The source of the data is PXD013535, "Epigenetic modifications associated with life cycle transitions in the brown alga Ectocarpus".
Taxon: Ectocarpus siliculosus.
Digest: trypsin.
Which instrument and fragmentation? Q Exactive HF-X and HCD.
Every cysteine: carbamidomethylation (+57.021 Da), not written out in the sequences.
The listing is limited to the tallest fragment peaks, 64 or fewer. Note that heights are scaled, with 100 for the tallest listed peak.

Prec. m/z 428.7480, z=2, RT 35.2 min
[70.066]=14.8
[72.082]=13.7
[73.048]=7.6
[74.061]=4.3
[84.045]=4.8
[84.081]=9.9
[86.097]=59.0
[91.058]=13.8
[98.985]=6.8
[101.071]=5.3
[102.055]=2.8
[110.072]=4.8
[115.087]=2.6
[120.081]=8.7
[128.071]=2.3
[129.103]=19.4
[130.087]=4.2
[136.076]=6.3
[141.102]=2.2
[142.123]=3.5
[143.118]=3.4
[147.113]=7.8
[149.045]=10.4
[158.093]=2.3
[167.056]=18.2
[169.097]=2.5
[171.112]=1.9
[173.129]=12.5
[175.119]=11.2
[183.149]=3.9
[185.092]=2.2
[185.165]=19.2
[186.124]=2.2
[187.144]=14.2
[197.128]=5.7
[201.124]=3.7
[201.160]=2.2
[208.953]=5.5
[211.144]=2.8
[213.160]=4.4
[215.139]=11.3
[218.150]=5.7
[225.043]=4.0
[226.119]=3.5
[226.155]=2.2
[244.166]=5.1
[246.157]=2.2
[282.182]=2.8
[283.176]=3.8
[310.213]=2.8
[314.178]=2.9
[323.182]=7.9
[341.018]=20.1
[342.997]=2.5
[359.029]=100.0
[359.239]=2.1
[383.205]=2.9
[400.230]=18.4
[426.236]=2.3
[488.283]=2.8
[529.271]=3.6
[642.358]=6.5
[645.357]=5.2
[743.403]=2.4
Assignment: ITLEPGAR - very high
Chemical formula: C37H65N11O12
Calculated mass: 855.4814 Da
Intensity explained: 31%
Bonds covered: 6 of 7
Source protein: Dolichyl-diphosphooligosaccharide--protein glycosyltransferase 48 kDa subunit (OST48, D7G8P3)
Protein positions: 391-398
Protein's organism: Ectocarpus siliculosus
Residues the ladder does not order: P5-G6
Labelled peaks: P immonium at 70.066; T immonium at 74.061; E-H2O immonium at 84.045; L/I immonium at 86.097; E immonium at 102.055; y1-NH3 at 158.093; y1 at 175.119; a2 at 187.144; b2-H2O at 197.128; b2 at 215.139; internal PGA at 226.119; y2 at 246.157; b3-H2O at 310.213; y4-NH3 at 383.205; y4 at 400.230; y5 at 529.271; y6 at 642.358; y7 at 743.403